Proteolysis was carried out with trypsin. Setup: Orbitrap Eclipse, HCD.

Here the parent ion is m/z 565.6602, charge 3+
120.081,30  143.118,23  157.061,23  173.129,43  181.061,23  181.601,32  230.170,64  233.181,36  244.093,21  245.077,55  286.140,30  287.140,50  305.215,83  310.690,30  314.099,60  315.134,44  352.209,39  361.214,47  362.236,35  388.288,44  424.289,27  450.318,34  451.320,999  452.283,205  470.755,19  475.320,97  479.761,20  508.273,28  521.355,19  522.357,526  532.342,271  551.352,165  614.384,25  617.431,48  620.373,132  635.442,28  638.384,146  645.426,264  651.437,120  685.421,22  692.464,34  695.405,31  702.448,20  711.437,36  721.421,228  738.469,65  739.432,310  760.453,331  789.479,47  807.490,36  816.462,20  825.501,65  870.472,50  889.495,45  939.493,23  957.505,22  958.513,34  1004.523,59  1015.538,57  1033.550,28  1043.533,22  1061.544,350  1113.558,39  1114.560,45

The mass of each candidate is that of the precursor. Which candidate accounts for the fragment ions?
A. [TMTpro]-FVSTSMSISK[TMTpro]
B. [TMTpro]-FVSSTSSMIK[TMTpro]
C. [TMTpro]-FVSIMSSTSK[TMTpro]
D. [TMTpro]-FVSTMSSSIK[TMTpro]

D
Matched b and y ions by option: 8 for A, 4 for B, 4 for C and 10 for D.

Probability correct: 0.99
Peak labels: y1 +K[TMTpro] (451.320), y3 +SI (651.437), y4 +S (738.469), y5 +S (825.501), b1 +[TMTpro]-F (452.283), b2 +V (551.352), b3 +S (638.384), b4 +T (739.432), b5 +M (870.472), b6 +S (957.505), y5-H2O (807.490), b3-H2O (620.373), b4-H2O (721.421), b6-H2O (939.493), b8-H2O (1113.558), a1 (424.289), a4 (711.437), F immonium (120.081), cleaved tag (305.215), b8-H2O isotope (1114.560)